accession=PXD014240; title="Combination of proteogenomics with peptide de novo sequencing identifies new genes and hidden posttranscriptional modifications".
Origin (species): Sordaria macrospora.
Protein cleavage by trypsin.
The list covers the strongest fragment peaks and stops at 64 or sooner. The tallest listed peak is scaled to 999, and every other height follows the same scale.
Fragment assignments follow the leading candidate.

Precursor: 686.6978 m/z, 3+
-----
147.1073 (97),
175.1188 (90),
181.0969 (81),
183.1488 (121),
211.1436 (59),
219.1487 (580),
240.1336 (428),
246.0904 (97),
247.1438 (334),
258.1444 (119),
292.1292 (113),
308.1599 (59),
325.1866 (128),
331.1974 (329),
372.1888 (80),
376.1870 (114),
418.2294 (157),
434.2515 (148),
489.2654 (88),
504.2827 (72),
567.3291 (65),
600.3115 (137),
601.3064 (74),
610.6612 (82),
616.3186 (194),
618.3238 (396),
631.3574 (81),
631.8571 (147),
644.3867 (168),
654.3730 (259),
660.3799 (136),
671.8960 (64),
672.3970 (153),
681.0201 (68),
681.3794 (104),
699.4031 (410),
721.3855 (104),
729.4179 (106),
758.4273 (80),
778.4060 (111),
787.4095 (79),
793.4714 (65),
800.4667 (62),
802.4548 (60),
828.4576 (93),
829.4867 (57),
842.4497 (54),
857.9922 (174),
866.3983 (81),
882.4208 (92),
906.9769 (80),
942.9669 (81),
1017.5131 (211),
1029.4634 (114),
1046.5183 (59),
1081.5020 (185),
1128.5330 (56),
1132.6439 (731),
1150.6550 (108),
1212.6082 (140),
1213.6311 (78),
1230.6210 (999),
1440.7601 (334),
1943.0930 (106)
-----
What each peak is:
331.1974,y3
418.2294,y4
489.2654,y5
699.4031,y7
1230.6210,y11
1440.7601,y13
247.1438,b2
376.1870,b3
504.2827,b4
618.3238,b5
828.4576,b7
1132.6439,y11-H3PO4
1212.6082,y11-H2O
671.8960,y13-H3PO4(2+)
600.3115,b5-H2O
631.3574,b11-H3PO4(2+)
219.1487,a2
800.4667,a7
681.0201,prec-NH3(3+)
183.1488,internal PI-CO
211.1436,internal PI
240.1336,internal EK-H2O
258.1444,internal EK
325.1866,internal NPI
372.1888,internal EKN
Sequences that fit:
1. FVEKNPIPPRT[Phospho]PIASPSK (good, 95%)
Modifications: phosphorylation on T11
Share of listed intensity explained: 59%
Bond coverage: 9 of 17